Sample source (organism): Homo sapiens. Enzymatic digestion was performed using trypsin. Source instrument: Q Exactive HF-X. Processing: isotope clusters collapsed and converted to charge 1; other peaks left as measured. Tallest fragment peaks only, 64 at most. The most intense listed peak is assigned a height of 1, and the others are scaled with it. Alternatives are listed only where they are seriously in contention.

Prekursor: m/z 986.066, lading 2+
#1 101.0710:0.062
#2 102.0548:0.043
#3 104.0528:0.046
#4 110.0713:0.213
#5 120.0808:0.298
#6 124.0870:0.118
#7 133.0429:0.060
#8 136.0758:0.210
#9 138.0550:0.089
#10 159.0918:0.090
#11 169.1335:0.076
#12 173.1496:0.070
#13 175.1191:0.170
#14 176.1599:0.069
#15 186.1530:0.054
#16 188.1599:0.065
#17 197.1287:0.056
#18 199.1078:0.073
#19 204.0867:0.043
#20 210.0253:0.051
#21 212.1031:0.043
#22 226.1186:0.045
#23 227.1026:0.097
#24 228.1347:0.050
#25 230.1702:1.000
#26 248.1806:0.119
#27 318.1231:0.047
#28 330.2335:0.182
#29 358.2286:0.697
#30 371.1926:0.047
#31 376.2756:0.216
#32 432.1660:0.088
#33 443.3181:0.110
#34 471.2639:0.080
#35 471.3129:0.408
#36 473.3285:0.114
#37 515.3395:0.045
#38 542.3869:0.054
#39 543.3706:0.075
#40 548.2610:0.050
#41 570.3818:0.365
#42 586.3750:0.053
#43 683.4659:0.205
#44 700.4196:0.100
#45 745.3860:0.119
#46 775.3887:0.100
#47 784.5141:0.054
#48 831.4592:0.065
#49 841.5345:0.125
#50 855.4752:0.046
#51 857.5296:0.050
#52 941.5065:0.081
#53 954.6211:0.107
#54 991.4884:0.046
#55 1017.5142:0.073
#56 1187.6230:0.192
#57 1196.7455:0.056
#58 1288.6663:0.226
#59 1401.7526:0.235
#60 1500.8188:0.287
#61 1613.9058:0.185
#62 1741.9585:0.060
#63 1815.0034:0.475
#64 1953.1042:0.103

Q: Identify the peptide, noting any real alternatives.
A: [TMT6plex]-QIVLTGILEQVVNC[Carbamidomethyl]R
Confidence: confident, 99%

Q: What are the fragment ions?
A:
| m/z | ion |
|---|---|
| 101.0710 | imm. Q |
| 102.0548 | imm. E |
| 133.0429 | imm. C(cam) |
| 175.1191 | y1 |
| 228.1347 | internal QV |
| 230.1702 | tag ion |
| 318.1231 | y2-NH3 |
| 330.2335 | a1 |
| 358.2286 | b1 |
| 371.1926 | internal LEQ |
| 432.1660 | y3-NH3 |
| 443.3181 | a2 |
| 471.3129 | b2 |
| 542.3869 | a3 |
| 548.2610 | y4 |
| 570.3818 | b3 |
| 683.4659 | b4 |
| 775.3887 | y6 |
| 784.5141 | b5 |
| 841.5345 | b6 |
| 954.6211 | b7 |
| 1017.5142 | y8 |
| 1187.6230 | y10 |
| 1196.7455 | b9 |
| 1288.6663 | y11 |
| 1401.7526 | y12 |
| 1500.8188 | y13 |
| 1613.9058 | y14 |

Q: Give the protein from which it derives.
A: Vacuolar protein sorting-associated protein 35 (VPS35, Q96QK1), residues 240 to 254.

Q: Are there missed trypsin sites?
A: No missed sites.

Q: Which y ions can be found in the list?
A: y1, y4, y6, y8, y10, y11, y12, y13 and y14.